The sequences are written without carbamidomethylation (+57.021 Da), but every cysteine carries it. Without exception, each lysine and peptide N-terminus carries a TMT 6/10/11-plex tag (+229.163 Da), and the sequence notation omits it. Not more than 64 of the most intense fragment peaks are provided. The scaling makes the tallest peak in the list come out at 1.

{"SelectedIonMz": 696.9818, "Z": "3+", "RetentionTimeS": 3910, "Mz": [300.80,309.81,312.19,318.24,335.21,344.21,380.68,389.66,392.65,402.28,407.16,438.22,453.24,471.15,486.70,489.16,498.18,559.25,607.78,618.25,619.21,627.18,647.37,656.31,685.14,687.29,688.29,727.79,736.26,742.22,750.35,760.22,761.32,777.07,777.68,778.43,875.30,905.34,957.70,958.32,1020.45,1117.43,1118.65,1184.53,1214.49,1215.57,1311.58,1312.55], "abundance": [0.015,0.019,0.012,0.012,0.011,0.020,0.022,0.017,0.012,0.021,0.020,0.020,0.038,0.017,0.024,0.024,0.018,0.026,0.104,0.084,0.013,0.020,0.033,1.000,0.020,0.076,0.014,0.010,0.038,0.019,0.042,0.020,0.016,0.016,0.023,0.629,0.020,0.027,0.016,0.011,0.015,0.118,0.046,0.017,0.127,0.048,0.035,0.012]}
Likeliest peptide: TASECPPPDYDEWHR, 99%
Modifications: only the fixed ones
Mass error: +1.2 ppm
Matched intensity: 82%
Cleavages seen: 7 of 14
Species: Paratrimastix pyriformis
Observed mass: 2087.924 Da
Residues whose order the peaks leave open: T1-A2, P8-D9, Y10-R15
Peak identities: 402.28 -> b2, 453.24 -> y6²⁺, 486.70 -> b7²⁺, 489.16 -> b3, 559.25 -> y8²⁺, 607.78 -> y9²⁺, 618.25 -> b4, 619.21 -> b4 M+1, 647.37 -> y10-H2O²⁺, 656.31 -> y10²⁺, 736.26 -> y11²⁺, 750.35 -> a5, 778.43 -> b5, 875.30 -> b6, 905.34 -> y6, 1117.43 -> y8, 1184.53 -> b9, 1214.49 -> y9, 1215.57 -> y9 M+1, 1311.58 -> y10, 1312.55 -> y10 M+1

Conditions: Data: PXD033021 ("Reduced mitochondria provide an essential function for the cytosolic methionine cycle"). The sample derives from Paratrimastix pyriformis. Proteins were proteolysed with trypsin. For these measurements the instrument was Orbitrap Fusion and fragmentation was done by CID. Fragments were measured at unit resolution, so match them within 0.5 m/z.